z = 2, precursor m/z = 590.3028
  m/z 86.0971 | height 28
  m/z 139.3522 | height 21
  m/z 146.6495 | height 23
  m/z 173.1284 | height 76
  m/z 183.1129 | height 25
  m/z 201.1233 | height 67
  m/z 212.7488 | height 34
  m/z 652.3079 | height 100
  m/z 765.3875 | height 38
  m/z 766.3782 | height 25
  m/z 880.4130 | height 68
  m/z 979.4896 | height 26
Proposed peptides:
#1 VTVDLGSFEGR: 0.90
Modifications: none | Chemical formula: C51H82N14O18 | Calculated mass: 1178.5932 Da | Intensity explained: 81% | Backbone bonds with an ion: 4 of 10 | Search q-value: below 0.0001 | Order not shown by the fragments: V1-T2, G6-R11
Fragment ions:
m/z 86.0971: imm L/I
m/z 173.1284: a2+
m/z 183.1129: b2-H2O+
m/z 201.1233: b2+
m/z 652.3079: y6+
m/z 765.3875: y7+
m/z 880.4130: y8+
m/z 979.4896: y9+

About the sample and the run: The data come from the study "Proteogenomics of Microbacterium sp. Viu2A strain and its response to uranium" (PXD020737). organism=Microbacterium sp. Sample details: strain: Viu2A. The proteins underwent trypsin digestion. Acquired on Q Exactive HF.